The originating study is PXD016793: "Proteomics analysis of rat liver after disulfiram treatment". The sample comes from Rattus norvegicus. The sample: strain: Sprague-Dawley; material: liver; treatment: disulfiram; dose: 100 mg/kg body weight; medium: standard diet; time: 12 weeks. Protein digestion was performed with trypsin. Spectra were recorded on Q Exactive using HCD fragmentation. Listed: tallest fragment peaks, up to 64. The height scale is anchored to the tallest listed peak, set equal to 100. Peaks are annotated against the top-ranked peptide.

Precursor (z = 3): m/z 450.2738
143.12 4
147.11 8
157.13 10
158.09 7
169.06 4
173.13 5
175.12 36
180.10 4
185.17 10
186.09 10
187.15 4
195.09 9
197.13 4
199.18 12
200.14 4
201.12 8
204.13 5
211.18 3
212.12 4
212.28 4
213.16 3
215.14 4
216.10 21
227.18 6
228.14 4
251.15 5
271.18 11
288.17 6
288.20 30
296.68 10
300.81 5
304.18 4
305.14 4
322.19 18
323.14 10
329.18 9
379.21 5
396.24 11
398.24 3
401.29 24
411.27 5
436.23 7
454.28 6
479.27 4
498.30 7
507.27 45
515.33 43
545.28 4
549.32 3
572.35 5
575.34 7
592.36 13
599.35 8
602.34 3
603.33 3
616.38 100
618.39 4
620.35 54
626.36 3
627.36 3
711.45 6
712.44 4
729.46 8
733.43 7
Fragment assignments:
175.12  y1
288.20  y2
401.29  y3
515.33  y4
616.38  y5
729.46  y6
322.19  b3
379.21  b4
507.27  b5
620.35  b6
733.43  b7
158.09  y1-NH3
271.18  y2-NH3
498.30  y4-NH3
599.35  y5-NH3
711.45  y6-H2O
712.44  y6-NH3
304.18  b3-H2O
602.34  b6-H2O
603.33  b6-NH3
157.13  a2
479.27  a5
592.36  a6
186.09  internal-GQ
187.15  internal-LT-CO
195.09  internal-HG
197.13  internal-LT-H2O
199.18  internal-LL-CO
200.14  internal-NI-CO
215.14  internal-LT
216.10  internal-TN
227.18  internal-LL
228.14  internal-NI
251.15  internal-LH
323.14  internal-HGQ
329.18  internal-LTN
436.23  internal-LHGQ
Best candidate: ALHGQLLTNILR, probability 99%
Calculated mass: 1347.7987 Da; Error: +0.7 ppm; Cleavages seen: 9 of 11; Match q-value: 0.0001; Measured neutral mass: 1347.800 Da